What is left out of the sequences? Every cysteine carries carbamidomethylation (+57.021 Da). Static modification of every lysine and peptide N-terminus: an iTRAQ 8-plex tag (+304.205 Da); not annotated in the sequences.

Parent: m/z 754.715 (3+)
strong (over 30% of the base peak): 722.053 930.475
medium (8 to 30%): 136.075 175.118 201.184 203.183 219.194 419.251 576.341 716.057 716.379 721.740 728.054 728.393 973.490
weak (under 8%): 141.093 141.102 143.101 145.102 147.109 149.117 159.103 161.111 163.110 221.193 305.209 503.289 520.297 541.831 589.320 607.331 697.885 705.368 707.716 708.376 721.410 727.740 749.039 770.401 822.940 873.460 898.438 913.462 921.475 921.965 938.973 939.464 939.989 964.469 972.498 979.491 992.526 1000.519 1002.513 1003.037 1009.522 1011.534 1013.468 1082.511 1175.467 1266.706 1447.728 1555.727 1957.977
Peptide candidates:
1. NTSYQDS(+79.97)FKTNLR (99%)
PTMs: phosphorylation on S7 | Monoisotopic mass: 2261.1303 Da | Cleavages seen: 9 of 12 | Precursor neutral mass: 2261.123 Da | Residues whose order the peaks leave open: F8-K9, T10-L12
Annotation: y1 = 175.12, y4 = 503.29, y6++ = 541.83, b1 = 419.25, b2 = 520.30, b3 = 607.33, b4 = 770.40, b5 = 898.44, b6 = 1013.47, y7-H3PO4++ = 576.34, y8-H3PO4 = 1266.71, y9-H3PO4++ = 697.89, y11-H3PO4++ = 822.94, y12-H3PO4++ = 873.46, b3-H2O = 589.32, b7-H3PO4 = 1082.51, b11-H3PO4++ = 938.97, precursor-H3PO4+++ = 722.05, precursor-NH3+++ = 749.04, Y immonium = 136.08, cleaved tag = 305.21

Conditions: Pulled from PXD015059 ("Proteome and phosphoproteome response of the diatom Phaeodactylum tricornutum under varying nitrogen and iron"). The sample was taken from Phaeodactylum tricornutum. Experimental condition: material: cells; fraction: fraction 2. Source instrument: LTQ Orbitrap Velos.